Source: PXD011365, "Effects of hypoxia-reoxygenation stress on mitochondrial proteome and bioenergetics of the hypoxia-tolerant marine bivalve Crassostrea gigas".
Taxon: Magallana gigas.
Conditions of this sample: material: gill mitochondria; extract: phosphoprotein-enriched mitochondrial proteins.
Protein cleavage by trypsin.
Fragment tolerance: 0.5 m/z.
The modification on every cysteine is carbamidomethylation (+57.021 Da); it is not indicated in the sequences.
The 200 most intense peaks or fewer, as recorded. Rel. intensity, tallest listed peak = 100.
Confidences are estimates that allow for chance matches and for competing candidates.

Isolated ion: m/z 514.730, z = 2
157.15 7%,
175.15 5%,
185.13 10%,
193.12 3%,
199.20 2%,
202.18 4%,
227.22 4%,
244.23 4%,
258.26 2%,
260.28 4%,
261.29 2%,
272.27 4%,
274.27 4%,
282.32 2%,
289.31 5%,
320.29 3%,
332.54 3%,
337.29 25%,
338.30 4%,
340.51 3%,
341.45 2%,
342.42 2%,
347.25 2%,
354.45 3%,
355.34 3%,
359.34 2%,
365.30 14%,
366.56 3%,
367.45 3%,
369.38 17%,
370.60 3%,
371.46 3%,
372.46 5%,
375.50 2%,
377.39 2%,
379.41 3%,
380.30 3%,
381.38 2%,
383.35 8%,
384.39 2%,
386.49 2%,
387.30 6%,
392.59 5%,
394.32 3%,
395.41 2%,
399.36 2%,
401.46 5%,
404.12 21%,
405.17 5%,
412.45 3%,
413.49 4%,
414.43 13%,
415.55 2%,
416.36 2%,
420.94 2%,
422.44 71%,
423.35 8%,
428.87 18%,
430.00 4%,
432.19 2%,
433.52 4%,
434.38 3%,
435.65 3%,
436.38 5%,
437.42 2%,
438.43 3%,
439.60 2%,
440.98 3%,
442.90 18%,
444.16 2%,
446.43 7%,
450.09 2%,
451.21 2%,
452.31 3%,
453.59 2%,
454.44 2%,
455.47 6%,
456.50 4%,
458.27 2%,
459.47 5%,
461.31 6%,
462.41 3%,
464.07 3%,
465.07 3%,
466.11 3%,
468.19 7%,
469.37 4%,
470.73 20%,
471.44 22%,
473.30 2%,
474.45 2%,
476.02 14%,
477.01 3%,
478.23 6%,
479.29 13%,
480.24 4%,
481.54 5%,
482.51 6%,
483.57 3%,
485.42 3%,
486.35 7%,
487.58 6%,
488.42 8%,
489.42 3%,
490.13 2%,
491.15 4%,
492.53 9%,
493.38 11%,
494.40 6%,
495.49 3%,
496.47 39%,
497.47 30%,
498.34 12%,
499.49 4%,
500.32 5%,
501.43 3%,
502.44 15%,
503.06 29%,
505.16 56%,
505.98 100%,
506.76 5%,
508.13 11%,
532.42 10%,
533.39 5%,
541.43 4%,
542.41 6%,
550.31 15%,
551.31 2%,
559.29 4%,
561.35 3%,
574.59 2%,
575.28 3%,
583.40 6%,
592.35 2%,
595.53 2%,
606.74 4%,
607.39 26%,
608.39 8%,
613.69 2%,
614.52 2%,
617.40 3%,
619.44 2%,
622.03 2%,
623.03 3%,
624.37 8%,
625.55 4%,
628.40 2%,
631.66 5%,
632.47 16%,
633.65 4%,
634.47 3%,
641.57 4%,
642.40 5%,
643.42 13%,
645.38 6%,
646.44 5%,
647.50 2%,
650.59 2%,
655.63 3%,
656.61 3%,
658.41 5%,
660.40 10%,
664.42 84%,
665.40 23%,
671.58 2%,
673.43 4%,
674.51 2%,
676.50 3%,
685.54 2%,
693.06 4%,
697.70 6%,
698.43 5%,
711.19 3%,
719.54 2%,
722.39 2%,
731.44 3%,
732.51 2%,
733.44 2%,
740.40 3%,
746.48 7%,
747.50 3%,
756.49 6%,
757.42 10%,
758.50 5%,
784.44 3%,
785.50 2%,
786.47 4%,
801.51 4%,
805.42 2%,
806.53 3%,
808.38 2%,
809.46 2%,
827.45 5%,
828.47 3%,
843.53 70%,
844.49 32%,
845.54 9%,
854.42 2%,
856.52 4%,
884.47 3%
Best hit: SGGYGGGGFNR, probability 99%
Mods: none | Formula: C43H61N15O15 | Explained intensity: 33% | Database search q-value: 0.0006
Ion assignments: 505.98 is precursor-H2O^2; 664.42 is y7; 422.44 is b5; 607.39 is y6; 337.29 is a4; 665.40 is y7 iso1; 471.44 is y10^2; 442.90 is y9^2; 550.31 is y5; 365.30 is b4; 414.43 is y8^2; 479.29 is b6; 493.38 is y4; 423.35 is b5 iso1; 608.39 is y6 iso1; 461.31 is b6-H2O; 827.45 is y8; 436.38 is y3; 289.31 is y2; 202.18 is b3; 480.24 is b6 iso1; 740.40 is b9; 828.47 is y8 iso1; 884.47 is y9; 722.39 is b9-H2O; 551.31 is y5 iso1; 854.42 is b10; 347.25 is b4-H2O